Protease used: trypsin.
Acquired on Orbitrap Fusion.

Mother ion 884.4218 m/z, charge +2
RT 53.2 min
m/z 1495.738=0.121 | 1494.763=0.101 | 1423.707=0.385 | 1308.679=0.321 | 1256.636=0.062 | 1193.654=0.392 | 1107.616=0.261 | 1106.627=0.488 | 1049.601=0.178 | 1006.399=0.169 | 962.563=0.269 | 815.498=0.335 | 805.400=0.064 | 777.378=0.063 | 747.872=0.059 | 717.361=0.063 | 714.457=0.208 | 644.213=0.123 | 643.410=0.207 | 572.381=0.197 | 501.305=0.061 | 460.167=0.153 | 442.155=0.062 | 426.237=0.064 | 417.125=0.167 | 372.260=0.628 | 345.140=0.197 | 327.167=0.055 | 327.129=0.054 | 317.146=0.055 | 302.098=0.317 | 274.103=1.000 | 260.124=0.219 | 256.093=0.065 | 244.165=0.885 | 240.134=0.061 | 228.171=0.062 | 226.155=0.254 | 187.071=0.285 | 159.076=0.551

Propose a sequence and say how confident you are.
SADADDSGSFTAATVKPK
Confidence: 99%
Lower-ranked matches: none close

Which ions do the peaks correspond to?
159.076 [b2] | 187.071 [int AD] | 226.155 [y2-H2O] | 228.171 [int VK] | 244.165 [y2] | 256.093 [b3-H2O] | 274.103 [b3] | 302.098 [int DAD] | 317.146 [a4] | 327.129 [b4-H2O] | 345.140 [b4] | 372.260 [y3] | 417.125 [int DADD] | 442.155 [b5-H2O] | 460.167 [b5] | 572.381 [y5] | 643.410 [y6] | 644.213 [b7-H2O] | 714.457 [y7] | 747.872 [y15^2] | 815.498 [y8] | 962.563 [y9] | 1049.601 [y10] | 1106.627 [y11] | 1193.654 [y12] | 1308.679 [y13] | 1423.707 [y14]